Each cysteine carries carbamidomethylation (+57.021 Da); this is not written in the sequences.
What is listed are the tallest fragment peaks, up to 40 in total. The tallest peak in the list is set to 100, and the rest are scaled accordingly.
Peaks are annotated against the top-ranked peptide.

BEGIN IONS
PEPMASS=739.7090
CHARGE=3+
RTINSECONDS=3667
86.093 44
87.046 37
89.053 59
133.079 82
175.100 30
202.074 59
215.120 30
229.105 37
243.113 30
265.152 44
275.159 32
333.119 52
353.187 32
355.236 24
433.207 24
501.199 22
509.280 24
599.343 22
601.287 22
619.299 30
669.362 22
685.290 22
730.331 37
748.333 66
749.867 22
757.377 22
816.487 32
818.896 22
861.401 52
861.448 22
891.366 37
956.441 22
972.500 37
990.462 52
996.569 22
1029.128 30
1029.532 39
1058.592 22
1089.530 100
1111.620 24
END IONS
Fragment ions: 619.30 (y(5)) | 748.33 (y(6)) | 990.46 (y(8)) | 1089.53 (y(9)) | 333.12 (b(3)) | 972.50 (b(9)) | 1029.53 (b(10)) | 601.29 (y(5)-18) | 730.33 (y(6)-18) | 86.09 (imm L/I)
Proposed sequence: SNMITLLQAGVVEIETENQK (very likely, 90%)
PTMs: none | Elemental formula: C94H161N25O34S | Share of listed intensity explained: 33% | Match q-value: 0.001 | Protein match: ATP synthase epsilon chain (atpC, Q9ZK82) | Location: 39-58 | Measured neutral mass: 2216.105 Da | Cleavage: one end was not made by the enzyme

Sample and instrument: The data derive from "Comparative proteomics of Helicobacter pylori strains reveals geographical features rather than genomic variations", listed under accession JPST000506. Sample details: organism: Helicobacter pylori. Proteins were cut into peptides with trypsin.